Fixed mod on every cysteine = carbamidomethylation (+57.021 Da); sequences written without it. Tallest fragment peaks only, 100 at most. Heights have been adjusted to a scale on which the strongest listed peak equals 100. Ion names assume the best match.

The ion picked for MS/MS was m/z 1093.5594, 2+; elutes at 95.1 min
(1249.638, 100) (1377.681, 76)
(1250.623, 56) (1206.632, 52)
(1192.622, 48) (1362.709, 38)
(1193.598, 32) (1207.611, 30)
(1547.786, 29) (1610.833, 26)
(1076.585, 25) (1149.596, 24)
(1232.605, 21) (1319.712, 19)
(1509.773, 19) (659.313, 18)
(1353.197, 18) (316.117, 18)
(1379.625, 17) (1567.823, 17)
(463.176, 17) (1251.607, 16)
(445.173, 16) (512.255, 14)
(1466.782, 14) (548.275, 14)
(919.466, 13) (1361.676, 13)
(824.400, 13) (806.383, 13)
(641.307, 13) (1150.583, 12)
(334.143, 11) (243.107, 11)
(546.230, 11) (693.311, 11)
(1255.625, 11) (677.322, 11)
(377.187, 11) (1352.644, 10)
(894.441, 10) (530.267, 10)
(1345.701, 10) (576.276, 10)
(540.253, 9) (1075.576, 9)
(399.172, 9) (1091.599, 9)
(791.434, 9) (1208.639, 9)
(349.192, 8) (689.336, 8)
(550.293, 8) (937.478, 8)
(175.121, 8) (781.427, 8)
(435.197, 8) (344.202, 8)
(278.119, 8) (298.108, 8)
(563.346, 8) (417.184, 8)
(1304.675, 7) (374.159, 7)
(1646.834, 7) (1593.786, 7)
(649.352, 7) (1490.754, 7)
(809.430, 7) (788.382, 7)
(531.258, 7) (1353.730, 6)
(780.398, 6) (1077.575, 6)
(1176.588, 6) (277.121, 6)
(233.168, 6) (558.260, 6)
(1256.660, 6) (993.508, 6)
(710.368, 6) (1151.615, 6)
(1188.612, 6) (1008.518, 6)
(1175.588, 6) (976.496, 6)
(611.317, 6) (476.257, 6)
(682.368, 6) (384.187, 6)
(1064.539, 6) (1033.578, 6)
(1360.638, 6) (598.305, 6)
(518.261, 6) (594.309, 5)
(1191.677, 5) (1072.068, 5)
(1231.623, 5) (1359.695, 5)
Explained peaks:
550.293	y5
649.352	y6 +V
780.398	y7 +M
894.441	y8 +N
1064.539	y10 +AV
1377.681	y13 +PSE
689.336	y13++
1490.754	y14 +L
1547.786	y15 +G
1646.834	y16 +V
278.119	b3 +YGG
377.187	b4 +V
540.253	b5 +Y
809.430	b8 +VGL
993.508	b10 +PS
1193.598	b12 +EA
976.496	y9-NH3
1176.588	y11-NH3
1360.638	y13-NH3
1175.588	b12-H2O
349.192	a4
512.255	a5
781.427	a8
Peptide call: YGGVYVGLPSEAVNMVSSQTK
Conf.: confident
Elemental formula: C96H152N24O32S
Monoisotopic mass: 2185.0725 Da
Precursor mass error: +14.5 ppm
Intensity explained: 21%
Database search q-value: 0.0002
Precursor neutral mass: 2185.104 Da
Peptide ends: one end was not made by the enzyme
Residues whose order the peaks leave open: Y1-G3, P9-S10, S17-K21

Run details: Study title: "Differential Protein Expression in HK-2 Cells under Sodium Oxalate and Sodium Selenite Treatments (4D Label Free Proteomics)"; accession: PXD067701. Taxon: Homo sapiens. The sample: strain: HK-2; material: cells. The digesting enzyme was trypsin. How were the spectra acquired? On Q Exactive, using HCD.